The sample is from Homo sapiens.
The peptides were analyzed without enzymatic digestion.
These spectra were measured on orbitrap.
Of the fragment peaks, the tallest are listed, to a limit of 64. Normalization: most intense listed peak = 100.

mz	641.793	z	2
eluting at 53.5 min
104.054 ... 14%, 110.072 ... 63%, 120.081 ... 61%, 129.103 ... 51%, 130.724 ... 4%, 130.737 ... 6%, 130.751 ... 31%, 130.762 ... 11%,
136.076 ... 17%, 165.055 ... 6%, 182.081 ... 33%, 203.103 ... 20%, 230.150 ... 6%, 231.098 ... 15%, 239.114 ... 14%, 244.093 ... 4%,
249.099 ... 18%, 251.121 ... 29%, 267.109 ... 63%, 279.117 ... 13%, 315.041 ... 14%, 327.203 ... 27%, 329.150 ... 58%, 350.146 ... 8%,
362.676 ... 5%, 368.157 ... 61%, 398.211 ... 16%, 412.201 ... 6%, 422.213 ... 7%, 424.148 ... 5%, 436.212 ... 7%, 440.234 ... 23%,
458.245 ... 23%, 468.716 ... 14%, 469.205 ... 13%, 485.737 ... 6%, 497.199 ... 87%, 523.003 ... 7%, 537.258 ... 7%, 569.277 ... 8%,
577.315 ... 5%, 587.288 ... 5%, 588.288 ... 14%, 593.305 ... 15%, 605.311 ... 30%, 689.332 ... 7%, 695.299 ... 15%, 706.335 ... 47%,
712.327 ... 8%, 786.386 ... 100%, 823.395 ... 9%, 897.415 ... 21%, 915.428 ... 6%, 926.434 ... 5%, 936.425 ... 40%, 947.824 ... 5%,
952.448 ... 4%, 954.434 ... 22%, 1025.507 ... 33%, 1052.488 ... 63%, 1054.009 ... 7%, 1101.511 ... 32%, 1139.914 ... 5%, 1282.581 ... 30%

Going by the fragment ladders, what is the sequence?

Precursor: m/z 641.793; charge: 2+; neutral mass: 1281.571 Da.

Take water plus a proton (19.018) as the start and read the y series from the C-terminus:
y1 182.081: +163.063 = Y
y2 329.150: +147.069 = F
y4 588.288: +259.138 = a gap, perhaps K + M
y5 689.332: +101.044 = T
y6 786.386: +97.054 = P
y7 915.428: +129.042 = E
y8 1052.488: +137.060 = H
Remaining mass between the last y ion and MH+: 230.09 = a gap, perhaps E + T, or M + V

We read the b series from the N-terminus, starting from a proton (1.007):
b2 231.098: +230.091 = a gap, perhaps E + T, or M + V
b3 368.157: +137.059 = H
b4 497.199: +129.042 = E
b6 695.299: +198.100 = a gap, perhaps P + T
b7 823.395: +128.096 = K
b8 954.434: +131.039 = M
b9 1101.511: +147.077 = F
(MH+ - H2O) less the final b ion: 163.06 = Y

Sequence with mass gaps: [gap 230.091]HEPTKMFY.

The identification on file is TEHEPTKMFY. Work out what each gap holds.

TE weighs 230.090, for the gap of 230.091.
Total: 1281.570 Da calculated, 1281.571 Da from the precursor.

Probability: 0.99
What each peak is: 104.05 [imm. M]; 110.07 [imm. H]; 120.08 [imm. F]; 136.08 [imm. Y]; 182.08 [y1]; 203.10 [a2]; 230.15 [int TK]; 231.10 [b2]; 239.11 [int EH-28]; 249.10 [int EH-18]; 251.12 [int MF-28]; 267.11 [int EH]; 279.12 [int MF]; 327.20 [int PTK]; 329.15 [y2]; 350.15 [b3-18]; 368.16 [b3]; 412.20 [b7^2]; 458.25 [int PTKM]; 468.72 [b8-18^2]; 469.21 [b8-17^2]; 497.20 [b4]; 588.29 [y4]; 605.31 [int PTKMF]; 689.33 [y5]; 695.30 [b6]; 786.39 [y6]; 823.40 [b7]; 897.42 [y7-18]; 915.43 [y7]; 926.43 [a8]; 936.43 [b8-18]; 954.43 [b8]; 1052.49 [y8]; 1101.51 [b9]; 1282.58 [precursor]